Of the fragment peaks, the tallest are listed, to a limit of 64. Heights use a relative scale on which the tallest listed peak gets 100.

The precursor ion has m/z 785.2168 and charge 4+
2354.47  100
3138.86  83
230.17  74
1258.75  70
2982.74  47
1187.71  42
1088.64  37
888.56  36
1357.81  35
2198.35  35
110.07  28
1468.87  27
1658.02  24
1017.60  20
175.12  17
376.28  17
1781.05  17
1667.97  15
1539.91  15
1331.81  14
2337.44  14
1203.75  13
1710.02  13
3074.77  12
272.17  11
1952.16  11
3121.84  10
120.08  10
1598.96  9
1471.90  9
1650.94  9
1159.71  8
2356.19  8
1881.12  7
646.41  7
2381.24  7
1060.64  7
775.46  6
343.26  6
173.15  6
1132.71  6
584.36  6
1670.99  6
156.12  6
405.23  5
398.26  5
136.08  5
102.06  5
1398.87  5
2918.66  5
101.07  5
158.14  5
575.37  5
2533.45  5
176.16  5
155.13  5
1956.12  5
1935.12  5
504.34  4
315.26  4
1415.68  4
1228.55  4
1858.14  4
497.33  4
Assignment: (+229.16)-SK(+229.16)VDEAVAVLQAHQAK(+229.16)EAAQK(+229.16)
Assignment confidence: 99%
Modifications: a TMT 6/10/11-plex tag on the N-terminus, a TMT 6/10/11-plex tag on K2, a TMT 6/10/11-plex tag on K16 and a TMT 6/10/11-plex tag on K21
Matched intensity: 51%
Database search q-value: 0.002
From protein: Polyadenylate-binding protein 1 (PABPC1, P11940)
Residues: 605-625
Species: Homo sapiens
Precursor neutral mass: 3136.838 Da
Matched peaks:
376.28,y(1)
504.34,y(2)
575.37,y(3)
646.41,y(4)
775.46,y(5)
1132.71,y(6)
1203.75,y(7)
1331.81,y(8)
1468.87,y(9)
1539.91,y(10)
1667.97,y(11)
1781.05,y(12)
888.56,b(4)
1017.60,b(5)
1088.64,b(6)
1187.71,b(7)
1258.75,b(8)
1357.81,b(9)
1598.96,b(11)
1935.12,b(14)
1650.94,y(11)-NH3
1060.64,a(6)
1159.71,a(7)
101.07,imm. Q
102.06,imm. E
110.07,imm. H
230.17,tag ion

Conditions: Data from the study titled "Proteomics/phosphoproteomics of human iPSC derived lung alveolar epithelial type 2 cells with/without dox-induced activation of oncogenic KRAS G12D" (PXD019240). This one is from Homo sapiens. Experimental condition: strain: iPSC line with NKX2-1 GFP and SFTPC tdTomato reporters; material: iPSC-derived alveolar epithelial type 2 cells; genotype: doxycycline-inducible KRAS G12D in AAVS1; extract: whole proteome; tmt mix: doxycycline vs vehicle. Enzymatic digestion was performed using trypsin. Instrument | Q Exactive HF-X. The peak lists were processed by MaxQuant, which moves fragments of known charge to their 1+ m/z.